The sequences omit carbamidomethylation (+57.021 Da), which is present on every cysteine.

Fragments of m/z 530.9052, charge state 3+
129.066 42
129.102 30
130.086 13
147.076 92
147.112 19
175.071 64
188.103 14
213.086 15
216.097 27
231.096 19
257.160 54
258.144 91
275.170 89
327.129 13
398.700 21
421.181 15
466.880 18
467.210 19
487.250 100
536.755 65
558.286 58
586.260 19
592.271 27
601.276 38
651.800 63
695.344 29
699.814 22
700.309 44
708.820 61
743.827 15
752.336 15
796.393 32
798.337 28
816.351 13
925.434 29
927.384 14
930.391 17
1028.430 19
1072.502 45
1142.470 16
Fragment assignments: 147.112: y1+ +K, 275.170: y2+ +Q, 487.250: y4+ +PD, 558.286: y5+ +A, 695.344: y6+ +H, 796.393: y7+ +T, 398.700: y7++, 925.434: y8+ +E, 1072.502: y9+ +F, 536.755: y9++, 601.276: y10++ +E, 651.800: y11++ +T, 708.820: y12++ +N, 752.336: y13++ +S, 175.071: b2+ +SS, 129.102: y1-H2O+, 130.086: y1-NH3+, 257.160: y2-H2O+, 258.144: y2-NH3+, 592.271: y10-H2O++, 699.814: y12-H2O++, 700.309: y12-NH3++, 743.827: y13-NH3++, 147.076: a2+, 188.103: internal NT-CO, 213.086: internal PD, 216.097: internal NT, 231.096: internal TE, 421.181: internal HAPD
Candidate: SSNTEFETHAPDQK
Estimated confidence: 99%
PTMs: none; Error: -1.3 ppm; Backbone bonds with an ion: 12 of 13; Protein match: Partitioning defective 6 homolog beta (PARD6B, Q9BYG5); Species: Homo sapiens; Order not shown by the fragments: P11-D12

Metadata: Sample species: Homo sapiens. MS2 fragmentation method: HCD.